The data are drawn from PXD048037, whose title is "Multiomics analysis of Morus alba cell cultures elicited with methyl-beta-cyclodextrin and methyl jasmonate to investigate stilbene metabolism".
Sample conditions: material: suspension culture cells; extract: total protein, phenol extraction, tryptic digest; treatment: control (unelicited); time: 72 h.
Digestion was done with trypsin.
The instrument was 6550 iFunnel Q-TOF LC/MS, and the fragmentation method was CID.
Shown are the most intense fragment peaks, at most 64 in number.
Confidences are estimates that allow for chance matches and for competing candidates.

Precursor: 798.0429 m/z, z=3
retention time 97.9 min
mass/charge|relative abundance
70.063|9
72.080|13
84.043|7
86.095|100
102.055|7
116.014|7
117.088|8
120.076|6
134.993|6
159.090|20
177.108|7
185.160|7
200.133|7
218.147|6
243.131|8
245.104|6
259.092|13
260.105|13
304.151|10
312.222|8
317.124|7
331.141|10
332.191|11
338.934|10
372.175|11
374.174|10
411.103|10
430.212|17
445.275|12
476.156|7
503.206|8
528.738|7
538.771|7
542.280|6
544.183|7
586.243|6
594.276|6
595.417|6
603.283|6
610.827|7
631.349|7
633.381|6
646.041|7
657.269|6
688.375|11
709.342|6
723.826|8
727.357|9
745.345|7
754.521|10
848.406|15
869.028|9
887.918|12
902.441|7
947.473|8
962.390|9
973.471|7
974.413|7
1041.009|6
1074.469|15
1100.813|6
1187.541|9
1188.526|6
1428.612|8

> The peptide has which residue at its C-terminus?
Lysine, i.e. K.

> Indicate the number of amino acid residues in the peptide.
Peptide length = 22 residues.

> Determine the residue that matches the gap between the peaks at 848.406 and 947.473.
The gap amounts to 99.067; the matching residue is valine (V) at residue mass 99.068.

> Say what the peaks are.
mz,ion
72.080,imm. V
84.043,imm. E-H2O
86.095,imm. L/I
102.055,imm. E
159.090,imm. W
218.147,y2+
243.131,int. LE
259.092,int. EE
260.105,b3+
331.141,b4+
332.191,y3+
372.175,int. LEE
430.212,b5+
445.275,y4+
503.206,int. VC(+57.02)GW
538.771,y9++
594.276,y10-H2O++
603.283,y10++
631.349,y5+
688.375,y6+
848.406,y7+
947.473,y8+
1074.469,b11+
1187.541,b12+
1188.526,y10-NH3+
1428.612,b14-NH3+

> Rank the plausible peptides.
MGAAVGQDC(+57.02)ALLEEVC(+57.02)GWINAK
ID confidence: 99%

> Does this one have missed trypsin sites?
There are none.